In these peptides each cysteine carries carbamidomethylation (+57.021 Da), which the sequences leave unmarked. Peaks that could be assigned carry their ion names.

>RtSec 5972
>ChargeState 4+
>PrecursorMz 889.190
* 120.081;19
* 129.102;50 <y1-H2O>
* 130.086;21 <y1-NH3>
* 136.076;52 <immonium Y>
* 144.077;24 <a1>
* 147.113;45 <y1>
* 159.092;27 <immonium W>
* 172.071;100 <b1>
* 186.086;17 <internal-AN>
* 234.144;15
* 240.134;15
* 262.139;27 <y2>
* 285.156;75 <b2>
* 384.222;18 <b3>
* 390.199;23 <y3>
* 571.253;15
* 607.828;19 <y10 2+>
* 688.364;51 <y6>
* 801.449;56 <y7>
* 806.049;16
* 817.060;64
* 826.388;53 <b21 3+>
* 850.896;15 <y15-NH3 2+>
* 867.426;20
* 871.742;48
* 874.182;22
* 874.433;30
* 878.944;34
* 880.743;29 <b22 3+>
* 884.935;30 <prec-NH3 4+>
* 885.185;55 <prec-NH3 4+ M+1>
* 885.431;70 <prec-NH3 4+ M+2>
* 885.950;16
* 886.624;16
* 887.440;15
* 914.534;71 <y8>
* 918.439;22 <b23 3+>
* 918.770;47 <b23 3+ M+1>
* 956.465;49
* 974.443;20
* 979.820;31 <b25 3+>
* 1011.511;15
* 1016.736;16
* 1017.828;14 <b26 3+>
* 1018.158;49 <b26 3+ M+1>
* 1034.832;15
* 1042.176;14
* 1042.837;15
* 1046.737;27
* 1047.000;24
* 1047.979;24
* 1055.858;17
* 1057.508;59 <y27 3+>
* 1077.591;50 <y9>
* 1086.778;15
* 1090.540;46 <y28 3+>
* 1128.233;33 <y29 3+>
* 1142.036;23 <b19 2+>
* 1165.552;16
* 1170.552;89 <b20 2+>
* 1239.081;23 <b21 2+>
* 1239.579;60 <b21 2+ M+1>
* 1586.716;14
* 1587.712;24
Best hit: [Carbamyl]-QLVAVNRWYSEGAYRCSQAGHYLLANIQDK, probability 40%

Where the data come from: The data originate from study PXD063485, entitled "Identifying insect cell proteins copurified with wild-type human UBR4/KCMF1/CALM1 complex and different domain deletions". The sample was prepared from Trichoplusia ni. The sample: strain: High Five cells; material: purified recombinant human UBR4/KCMF1/CALM1 complex with copurified insect proteins; extract: HisTrap affinity and size-exclusion purification. Proteins were cut into peptides with trypsin. Fragmentation by HCD; spectra measured on Orbitrap Exploris 480.